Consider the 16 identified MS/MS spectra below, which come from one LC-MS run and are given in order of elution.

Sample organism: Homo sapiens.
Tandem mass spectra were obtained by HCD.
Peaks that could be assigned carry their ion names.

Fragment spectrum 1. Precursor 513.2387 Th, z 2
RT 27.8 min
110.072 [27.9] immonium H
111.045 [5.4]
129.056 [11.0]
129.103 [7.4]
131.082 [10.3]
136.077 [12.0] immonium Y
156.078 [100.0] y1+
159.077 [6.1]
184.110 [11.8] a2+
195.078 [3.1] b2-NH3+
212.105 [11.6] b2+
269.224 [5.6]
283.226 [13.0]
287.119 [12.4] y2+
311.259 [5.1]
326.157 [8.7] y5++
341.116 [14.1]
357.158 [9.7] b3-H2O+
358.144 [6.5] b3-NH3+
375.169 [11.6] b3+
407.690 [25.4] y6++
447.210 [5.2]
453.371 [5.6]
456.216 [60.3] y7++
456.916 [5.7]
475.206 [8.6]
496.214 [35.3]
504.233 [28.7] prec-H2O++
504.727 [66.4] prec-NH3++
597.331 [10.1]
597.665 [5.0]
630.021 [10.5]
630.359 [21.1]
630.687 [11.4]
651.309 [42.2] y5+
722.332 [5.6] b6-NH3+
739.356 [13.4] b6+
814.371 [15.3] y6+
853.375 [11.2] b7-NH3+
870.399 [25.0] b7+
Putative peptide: NPYHNLMH, 0.98
Calculated monoisotopic mass: 1024.4549 Da
Neutral mass: 1024.463 Da

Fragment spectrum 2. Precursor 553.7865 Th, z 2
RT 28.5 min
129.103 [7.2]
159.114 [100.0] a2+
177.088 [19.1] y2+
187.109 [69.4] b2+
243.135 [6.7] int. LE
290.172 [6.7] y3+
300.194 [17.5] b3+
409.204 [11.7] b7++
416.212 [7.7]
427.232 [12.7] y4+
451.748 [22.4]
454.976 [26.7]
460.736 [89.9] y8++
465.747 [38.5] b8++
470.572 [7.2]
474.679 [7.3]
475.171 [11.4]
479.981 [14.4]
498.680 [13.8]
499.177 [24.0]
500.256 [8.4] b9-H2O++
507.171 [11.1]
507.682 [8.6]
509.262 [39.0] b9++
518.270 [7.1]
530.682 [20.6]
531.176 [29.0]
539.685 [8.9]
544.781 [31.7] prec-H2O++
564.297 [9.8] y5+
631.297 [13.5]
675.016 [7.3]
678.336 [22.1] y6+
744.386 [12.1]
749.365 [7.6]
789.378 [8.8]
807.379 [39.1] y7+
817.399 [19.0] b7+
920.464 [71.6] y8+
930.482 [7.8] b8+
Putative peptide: SVLENHHLSA, 0.99
Calculated monoisotopic mass: 1105.5516 Da
Neutral mass: 1105.558 Da

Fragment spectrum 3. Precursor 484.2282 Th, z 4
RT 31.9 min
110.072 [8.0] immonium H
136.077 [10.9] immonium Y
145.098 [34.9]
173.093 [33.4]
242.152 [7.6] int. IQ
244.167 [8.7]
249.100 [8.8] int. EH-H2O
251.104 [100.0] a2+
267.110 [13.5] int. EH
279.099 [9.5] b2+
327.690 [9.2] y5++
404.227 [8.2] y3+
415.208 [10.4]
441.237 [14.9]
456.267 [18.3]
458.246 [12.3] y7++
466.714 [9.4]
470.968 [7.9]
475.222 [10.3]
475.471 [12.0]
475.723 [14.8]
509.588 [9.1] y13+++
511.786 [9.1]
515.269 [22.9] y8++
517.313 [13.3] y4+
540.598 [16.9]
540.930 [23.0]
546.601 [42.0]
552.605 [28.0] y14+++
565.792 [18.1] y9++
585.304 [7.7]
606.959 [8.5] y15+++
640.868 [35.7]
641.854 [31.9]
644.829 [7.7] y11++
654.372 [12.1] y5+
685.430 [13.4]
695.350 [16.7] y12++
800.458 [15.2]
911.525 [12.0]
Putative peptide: DYEHTGTTNNFHIQTR, 0.99
Calculated monoisotopic mass: 1932.8715 Da
Neutral mass: 1932.884 Da

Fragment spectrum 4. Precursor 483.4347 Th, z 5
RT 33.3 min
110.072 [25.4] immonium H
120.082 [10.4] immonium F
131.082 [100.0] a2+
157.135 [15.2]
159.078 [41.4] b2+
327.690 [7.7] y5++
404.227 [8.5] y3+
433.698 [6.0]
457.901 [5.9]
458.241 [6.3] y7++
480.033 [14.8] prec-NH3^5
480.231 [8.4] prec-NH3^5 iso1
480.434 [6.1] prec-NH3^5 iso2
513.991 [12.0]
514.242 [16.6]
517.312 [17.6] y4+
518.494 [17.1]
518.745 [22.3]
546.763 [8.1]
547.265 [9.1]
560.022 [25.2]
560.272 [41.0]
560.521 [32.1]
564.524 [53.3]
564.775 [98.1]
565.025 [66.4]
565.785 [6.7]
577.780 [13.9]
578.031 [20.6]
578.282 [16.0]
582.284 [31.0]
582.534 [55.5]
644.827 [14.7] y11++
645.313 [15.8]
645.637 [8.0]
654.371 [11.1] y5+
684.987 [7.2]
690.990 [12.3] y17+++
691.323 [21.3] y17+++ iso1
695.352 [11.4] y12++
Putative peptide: SAAIHDYEHTGTTNNFHIQTR, 0.90
Calculated monoisotopic mass: 2412.1207 Da
Neutral mass: 2412.137 Da

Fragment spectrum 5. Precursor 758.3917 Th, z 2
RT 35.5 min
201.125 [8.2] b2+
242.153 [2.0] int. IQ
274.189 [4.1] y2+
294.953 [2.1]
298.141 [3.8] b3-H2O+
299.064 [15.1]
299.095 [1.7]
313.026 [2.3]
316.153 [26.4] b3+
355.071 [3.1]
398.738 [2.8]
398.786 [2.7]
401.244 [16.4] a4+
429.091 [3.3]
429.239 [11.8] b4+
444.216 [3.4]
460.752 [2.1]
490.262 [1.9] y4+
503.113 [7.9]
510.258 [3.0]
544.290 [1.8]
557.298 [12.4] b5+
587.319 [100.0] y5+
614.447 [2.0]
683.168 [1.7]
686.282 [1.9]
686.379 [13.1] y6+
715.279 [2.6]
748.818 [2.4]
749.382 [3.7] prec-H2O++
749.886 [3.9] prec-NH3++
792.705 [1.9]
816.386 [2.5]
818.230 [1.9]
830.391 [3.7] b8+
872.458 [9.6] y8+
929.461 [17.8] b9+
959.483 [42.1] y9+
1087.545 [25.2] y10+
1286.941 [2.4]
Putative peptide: LSDIQSDAVPSEVR, 0.99
Calculated monoisotopic mass: 1514.7577 Da
Neutral mass: 1514.769 Da

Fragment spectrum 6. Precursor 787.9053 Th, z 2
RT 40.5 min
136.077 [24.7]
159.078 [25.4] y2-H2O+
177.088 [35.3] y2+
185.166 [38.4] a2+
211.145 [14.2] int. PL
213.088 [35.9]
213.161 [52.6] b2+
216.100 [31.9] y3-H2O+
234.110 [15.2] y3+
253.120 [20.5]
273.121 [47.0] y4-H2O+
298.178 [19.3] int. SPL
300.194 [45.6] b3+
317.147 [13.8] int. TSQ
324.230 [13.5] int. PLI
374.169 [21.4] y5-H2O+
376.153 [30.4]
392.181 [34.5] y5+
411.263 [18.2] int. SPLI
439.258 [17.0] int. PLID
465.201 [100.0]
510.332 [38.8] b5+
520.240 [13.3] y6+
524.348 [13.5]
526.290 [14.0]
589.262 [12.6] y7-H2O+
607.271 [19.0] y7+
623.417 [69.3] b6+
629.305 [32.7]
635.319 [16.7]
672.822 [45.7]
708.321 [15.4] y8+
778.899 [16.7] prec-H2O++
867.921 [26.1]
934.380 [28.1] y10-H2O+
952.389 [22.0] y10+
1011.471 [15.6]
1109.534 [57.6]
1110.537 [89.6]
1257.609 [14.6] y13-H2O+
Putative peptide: IVSPLIDETSQTGGTG, 0.99
Calculated monoisotopic mass: 1573.7835 Da
Neutral mass: 1573.796 Da

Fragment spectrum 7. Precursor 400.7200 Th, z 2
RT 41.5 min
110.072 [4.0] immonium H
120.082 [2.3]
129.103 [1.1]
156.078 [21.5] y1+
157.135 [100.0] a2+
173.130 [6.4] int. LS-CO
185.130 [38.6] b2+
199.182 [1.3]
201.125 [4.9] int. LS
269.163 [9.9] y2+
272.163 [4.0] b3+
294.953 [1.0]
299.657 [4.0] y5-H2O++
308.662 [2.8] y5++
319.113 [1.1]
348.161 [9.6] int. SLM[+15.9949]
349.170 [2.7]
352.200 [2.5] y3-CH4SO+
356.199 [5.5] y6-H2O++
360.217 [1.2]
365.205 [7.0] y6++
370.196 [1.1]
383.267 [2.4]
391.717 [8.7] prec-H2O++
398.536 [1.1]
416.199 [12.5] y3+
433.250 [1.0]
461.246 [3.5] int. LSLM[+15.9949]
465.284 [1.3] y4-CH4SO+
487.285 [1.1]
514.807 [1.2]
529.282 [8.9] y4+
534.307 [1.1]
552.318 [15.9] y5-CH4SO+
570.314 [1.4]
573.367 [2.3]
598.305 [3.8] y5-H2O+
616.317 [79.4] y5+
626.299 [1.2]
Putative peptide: ALSLM[+15.9949]LH, 0.90
Calculated monoisotopic mass: 799.4262 Da
Neutral mass: 799.425 Da

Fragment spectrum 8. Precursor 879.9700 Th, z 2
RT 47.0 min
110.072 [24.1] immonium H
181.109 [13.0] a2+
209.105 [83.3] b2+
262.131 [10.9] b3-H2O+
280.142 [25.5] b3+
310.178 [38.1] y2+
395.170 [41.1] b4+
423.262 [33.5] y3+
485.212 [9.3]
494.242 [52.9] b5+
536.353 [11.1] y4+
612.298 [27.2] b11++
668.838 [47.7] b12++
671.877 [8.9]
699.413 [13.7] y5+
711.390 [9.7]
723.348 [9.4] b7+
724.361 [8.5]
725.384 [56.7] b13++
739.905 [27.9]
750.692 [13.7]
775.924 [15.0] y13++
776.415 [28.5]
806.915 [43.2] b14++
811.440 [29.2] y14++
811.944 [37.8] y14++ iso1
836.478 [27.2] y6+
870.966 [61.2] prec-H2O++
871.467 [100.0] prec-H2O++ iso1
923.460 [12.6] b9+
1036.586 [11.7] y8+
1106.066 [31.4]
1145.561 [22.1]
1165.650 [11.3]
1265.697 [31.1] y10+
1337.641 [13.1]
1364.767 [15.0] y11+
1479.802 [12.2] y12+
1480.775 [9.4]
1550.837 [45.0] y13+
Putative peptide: HAADVTQTVHYLLYK, 0.99
Calculated monoisotopic mass: 1757.9101 Da
Neutral mass: 1757.925 Da

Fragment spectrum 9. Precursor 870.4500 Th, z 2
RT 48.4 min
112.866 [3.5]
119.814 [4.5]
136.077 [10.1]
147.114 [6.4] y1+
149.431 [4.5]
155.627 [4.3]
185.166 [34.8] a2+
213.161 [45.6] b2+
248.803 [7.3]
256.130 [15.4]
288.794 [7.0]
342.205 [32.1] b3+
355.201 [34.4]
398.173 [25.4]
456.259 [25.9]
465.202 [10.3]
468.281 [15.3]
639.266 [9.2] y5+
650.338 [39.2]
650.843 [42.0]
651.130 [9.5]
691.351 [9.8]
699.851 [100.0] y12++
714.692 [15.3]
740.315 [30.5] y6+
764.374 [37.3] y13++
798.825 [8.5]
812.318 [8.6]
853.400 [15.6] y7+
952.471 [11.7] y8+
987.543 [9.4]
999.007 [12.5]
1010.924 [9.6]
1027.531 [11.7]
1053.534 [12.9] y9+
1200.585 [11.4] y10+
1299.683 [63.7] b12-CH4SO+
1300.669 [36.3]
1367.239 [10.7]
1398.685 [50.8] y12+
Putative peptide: IVEPTFTVLTDM[+15.9949]TEK, 0.99
Calculated monoisotopic mass: 1738.8699 Da
Neutral mass: 1738.885 Da

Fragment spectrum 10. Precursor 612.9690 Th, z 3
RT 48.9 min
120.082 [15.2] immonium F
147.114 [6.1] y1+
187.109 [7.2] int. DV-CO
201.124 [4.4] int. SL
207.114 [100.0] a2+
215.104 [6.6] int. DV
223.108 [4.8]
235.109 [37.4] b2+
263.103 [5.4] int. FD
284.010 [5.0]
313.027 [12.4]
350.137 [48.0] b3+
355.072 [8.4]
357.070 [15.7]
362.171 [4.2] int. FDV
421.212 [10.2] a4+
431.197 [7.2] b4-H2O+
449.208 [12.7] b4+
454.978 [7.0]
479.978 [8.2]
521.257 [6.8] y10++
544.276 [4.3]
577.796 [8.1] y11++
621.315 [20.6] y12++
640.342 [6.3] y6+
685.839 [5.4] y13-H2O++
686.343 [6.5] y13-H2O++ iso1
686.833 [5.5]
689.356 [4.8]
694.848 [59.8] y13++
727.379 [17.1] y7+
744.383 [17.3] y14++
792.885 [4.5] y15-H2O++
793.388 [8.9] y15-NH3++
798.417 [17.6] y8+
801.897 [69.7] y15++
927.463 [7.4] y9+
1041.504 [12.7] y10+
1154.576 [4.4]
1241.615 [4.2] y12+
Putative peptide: SFDVFSLNEASGDHALK, 0.99
Calculated monoisotopic mass: 1835.8690 Da
Neutral mass: 1835.885 Da

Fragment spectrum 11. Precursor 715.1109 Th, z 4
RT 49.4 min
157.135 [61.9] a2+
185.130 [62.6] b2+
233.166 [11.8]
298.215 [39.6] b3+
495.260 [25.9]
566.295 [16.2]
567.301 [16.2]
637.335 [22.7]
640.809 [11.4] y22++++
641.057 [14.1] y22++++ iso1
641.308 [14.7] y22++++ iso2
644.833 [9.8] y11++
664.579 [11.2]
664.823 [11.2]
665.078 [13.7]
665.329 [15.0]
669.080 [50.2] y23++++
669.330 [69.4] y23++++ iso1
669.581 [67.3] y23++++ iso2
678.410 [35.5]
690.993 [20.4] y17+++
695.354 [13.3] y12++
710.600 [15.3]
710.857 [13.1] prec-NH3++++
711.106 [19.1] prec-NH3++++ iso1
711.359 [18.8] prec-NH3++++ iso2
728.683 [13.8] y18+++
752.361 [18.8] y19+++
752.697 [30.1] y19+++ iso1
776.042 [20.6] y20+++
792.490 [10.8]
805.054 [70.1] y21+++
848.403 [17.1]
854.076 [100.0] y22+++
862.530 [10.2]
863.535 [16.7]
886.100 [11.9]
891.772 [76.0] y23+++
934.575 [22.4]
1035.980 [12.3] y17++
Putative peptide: AIIFSAAIHDYEHTGTTNNFHIQTR, 0.90
Calculated monoisotopic mass: 2856.3943 Da
Neutral mass: 2856.414 Da

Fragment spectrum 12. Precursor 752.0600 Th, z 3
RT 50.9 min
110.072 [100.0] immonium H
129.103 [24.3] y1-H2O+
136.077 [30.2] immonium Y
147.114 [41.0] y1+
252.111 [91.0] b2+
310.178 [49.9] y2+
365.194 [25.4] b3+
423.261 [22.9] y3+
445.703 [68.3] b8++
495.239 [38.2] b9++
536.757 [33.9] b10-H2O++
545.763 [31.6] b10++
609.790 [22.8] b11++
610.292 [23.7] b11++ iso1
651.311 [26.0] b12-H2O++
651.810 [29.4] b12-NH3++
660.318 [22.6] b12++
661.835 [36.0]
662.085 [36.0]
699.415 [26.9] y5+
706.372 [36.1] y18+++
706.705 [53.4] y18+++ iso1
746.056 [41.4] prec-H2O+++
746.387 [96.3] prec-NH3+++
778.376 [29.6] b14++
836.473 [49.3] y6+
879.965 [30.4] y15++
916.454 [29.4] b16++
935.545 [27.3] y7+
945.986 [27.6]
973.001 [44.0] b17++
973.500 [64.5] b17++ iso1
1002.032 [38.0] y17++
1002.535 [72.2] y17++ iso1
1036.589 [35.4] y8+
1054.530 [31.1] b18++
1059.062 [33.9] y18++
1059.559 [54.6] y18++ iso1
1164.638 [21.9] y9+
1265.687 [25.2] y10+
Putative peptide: HNLMHAADVTQTVHYLLYK, 0.99
Calculated monoisotopic mass: 2253.1365 Da
Neutral mass: 2253.158 Da

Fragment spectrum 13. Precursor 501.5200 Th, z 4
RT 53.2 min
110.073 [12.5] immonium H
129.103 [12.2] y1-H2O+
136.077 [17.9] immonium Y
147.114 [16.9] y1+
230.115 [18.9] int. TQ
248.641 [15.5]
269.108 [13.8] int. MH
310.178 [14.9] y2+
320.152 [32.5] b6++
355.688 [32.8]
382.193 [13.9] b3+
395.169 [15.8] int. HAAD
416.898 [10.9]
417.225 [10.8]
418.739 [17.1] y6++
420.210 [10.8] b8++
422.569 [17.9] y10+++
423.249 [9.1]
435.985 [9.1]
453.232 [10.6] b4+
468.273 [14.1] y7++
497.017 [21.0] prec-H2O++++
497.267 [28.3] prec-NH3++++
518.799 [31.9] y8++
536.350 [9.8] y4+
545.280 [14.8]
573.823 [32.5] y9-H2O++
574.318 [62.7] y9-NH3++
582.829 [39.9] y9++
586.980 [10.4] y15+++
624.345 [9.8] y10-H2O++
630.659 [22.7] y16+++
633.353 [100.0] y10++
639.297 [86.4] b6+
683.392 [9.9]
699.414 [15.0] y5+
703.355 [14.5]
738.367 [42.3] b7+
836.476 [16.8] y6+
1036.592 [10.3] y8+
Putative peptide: LMHAADVTQTVHYLLYK, 0.99
Calculated monoisotopic mass: 2002.0346 Da
Neutral mass: 2002.051 Da

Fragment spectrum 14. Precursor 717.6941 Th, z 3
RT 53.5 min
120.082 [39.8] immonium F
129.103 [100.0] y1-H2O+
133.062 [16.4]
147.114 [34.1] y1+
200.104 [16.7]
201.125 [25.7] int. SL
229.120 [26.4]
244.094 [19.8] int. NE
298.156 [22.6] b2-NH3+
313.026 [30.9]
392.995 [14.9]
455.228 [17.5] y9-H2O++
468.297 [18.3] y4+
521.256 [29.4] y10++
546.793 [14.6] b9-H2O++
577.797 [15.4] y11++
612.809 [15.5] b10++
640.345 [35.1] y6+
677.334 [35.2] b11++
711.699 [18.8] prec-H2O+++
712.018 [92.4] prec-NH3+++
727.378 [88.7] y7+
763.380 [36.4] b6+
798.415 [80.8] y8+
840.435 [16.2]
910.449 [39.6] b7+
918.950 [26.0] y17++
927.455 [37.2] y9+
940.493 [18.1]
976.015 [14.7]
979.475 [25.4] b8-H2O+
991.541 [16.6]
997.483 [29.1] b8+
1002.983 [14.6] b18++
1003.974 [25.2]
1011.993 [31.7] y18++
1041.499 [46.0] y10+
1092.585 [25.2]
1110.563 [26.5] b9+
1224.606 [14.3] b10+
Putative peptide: KWSFDVFSLNEASGDHALK, 0.99
Calculated monoisotopic mass: 2150.0433 Da
Neutral mass: 2150.060 Da

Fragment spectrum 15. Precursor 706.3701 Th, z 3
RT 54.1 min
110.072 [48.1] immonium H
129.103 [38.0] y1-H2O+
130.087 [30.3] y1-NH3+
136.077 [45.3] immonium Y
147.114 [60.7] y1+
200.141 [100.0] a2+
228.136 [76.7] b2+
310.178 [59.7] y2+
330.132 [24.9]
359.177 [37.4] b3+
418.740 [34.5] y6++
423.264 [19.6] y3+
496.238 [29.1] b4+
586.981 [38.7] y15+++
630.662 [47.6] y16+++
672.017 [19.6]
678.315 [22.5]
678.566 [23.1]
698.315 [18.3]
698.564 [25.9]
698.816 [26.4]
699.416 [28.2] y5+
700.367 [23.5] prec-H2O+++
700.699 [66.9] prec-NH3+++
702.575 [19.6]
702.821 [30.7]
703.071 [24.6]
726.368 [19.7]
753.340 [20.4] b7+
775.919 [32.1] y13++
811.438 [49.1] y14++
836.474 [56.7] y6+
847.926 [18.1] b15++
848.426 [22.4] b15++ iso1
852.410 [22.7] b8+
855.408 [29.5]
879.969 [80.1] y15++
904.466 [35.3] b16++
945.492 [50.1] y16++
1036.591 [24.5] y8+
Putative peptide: NLMHAADVTQTVHYLLYK, 0.99
Calculated monoisotopic mass: 2116.0775 Da
Neutral mass: 2116.088 Da

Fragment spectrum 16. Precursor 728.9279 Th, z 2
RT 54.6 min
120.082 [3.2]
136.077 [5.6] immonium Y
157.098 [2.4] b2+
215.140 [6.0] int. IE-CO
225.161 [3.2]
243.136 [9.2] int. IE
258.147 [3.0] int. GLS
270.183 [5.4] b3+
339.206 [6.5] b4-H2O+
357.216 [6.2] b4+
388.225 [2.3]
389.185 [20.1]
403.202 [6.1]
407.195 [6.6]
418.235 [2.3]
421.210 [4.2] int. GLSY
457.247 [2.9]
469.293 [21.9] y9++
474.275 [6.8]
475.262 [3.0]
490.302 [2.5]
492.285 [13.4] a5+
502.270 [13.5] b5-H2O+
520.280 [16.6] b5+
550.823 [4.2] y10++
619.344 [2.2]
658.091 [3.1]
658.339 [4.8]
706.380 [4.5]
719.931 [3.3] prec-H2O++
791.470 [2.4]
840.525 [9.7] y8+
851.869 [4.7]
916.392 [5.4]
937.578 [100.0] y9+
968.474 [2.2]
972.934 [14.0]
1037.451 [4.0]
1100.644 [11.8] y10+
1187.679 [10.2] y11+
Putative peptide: VGLSYPPAVIEALK, 0.90
Calculated monoisotopic mass: 1455.8337 Da
Neutral mass: 1455.841 Da